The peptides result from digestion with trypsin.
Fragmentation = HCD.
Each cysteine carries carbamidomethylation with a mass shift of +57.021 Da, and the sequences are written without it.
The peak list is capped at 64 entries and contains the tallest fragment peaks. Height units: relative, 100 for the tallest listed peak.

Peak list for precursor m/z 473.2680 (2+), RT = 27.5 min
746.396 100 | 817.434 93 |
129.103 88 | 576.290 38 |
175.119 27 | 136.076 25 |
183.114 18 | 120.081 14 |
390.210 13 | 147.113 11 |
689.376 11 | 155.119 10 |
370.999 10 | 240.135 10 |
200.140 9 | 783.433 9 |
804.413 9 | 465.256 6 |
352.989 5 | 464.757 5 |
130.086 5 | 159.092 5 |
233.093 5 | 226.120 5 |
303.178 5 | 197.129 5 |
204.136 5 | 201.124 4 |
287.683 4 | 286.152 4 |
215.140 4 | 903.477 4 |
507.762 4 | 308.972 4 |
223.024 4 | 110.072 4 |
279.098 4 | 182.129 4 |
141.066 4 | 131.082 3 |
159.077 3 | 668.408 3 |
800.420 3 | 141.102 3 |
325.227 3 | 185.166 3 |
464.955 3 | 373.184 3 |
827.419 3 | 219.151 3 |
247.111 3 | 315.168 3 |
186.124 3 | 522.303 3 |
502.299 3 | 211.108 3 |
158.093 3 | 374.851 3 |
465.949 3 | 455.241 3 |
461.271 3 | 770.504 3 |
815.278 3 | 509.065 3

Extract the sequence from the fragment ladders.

Charge 2+ and m/z 473.2680 put the neutral mass of the precursor at 944.521 Da.

y series, C-terminal residue first, counted from water plus a proton (19.018):
y1 175.119: +156.101 = R
y2 303.178: +128.059 = Q
y3 390.210: +87.032 = S
y4 576.290: +186.080 = W
y5 689.376: +113.086 = L/I
y6 746.396: +57.020 = G
y7 817.434: +71.038 = A
Delta (MH+ - last y): 128.09 = K

The peptide assignment is KAGLWSQR, for which the calculated mass is 944.519 Da. The masses do not tell L from I, so that choice is not read from the ladders.

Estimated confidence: 99%
What each peak is: 175.119 -> y1, 303.178 -> y2, 390.210 -> y3, 576.290 -> y4, 689.376 -> y5, 746.396 -> y6, 817.434 -> y7, 200.140 -> b2, 158.093 -> y1-NH3, 286.152 -> y2-NH3, 373.184 -> y3-NH3, 182.129 -> b2-H2O, 183.114 -> b2-NH3, 240.135 -> b3-NH3, 464.757 -> parent-NH3++, 159.092 -> W immonium, 465.256 -> parent-NH3++ isotope